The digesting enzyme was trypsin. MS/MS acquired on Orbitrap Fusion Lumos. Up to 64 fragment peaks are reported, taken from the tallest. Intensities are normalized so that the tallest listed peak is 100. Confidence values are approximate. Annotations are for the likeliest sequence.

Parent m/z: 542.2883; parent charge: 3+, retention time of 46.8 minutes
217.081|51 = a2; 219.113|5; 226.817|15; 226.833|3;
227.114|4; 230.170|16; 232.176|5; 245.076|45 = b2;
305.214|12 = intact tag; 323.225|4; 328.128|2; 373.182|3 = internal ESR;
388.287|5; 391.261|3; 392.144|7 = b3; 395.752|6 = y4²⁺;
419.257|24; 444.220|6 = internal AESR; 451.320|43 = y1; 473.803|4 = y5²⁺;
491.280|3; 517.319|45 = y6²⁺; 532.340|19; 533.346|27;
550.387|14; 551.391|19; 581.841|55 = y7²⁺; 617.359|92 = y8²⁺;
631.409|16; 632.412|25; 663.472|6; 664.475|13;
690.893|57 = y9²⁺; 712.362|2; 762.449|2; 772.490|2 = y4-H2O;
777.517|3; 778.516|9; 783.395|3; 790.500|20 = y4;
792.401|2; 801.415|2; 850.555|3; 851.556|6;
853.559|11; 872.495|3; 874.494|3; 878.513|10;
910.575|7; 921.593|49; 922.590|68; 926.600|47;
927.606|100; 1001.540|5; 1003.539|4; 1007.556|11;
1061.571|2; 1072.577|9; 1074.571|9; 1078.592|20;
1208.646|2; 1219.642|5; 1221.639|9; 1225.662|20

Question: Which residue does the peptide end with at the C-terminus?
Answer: K, that is, lysine.

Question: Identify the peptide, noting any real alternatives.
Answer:
#1 DEFAESRPLEK[TMTpro] (0.99)

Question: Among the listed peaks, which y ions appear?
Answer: y1, y4, y5, y6, y7, y8 and y9.

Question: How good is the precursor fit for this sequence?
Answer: Theoretical m/z 542.2882; mass error +0.1 ppm.